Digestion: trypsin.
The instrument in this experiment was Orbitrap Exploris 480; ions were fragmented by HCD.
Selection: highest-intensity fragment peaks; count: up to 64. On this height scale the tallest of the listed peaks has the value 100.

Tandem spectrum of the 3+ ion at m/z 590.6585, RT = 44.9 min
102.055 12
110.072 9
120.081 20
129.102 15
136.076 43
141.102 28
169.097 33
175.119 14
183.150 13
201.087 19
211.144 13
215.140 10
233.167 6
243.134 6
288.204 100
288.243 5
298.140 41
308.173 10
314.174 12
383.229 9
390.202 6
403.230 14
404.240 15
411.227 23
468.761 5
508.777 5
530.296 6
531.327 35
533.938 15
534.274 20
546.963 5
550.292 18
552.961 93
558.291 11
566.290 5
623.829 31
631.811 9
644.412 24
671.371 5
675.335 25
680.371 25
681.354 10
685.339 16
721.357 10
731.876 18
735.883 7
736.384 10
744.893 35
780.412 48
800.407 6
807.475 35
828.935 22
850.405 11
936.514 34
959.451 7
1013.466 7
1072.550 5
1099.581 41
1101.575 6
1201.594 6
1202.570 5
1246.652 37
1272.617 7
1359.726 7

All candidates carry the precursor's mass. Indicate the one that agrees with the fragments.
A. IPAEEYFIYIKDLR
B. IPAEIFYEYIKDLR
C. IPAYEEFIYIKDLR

Option B: IPAEIFYEYIKDLR.

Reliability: near certain, 99%
Ion assignments: 102.055: E immonium | 120.081: F immonium | 136.076: Y immonium | 141.102: PA-CO internal | 169.097: PA internal | 175.119: y1 | 183.150: a2 | 201.087: AE internal | 211.144: b2 | 215.140: EI-CO internal | 243.134: EI internal | 288.204: y2 | 298.140: PAE internal | 314.174: AEI internal | 383.229: a4 | 390.202: EIF internal | 403.230: y3 | 404.240: y6++ | 411.227: b4 | 468.761: y7++ | 531.327: y4 | 550.292: y8++ | 552.961: y13+++ | 558.291: PAEIF internal | 623.829: y9++ | 644.412: y5 | 671.371: b6 | 680.371: y10++ | 721.357: PAEIFY internal | 735.883: y11-H2O++ | 736.384: y11-NH3++ | 744.893: y11++ | 780.412: y12++ | 807.475: y6 | 828.935: y13++ | 936.514: y7 | 1099.581: y8 | 1246.652: y9 | 1359.726: y10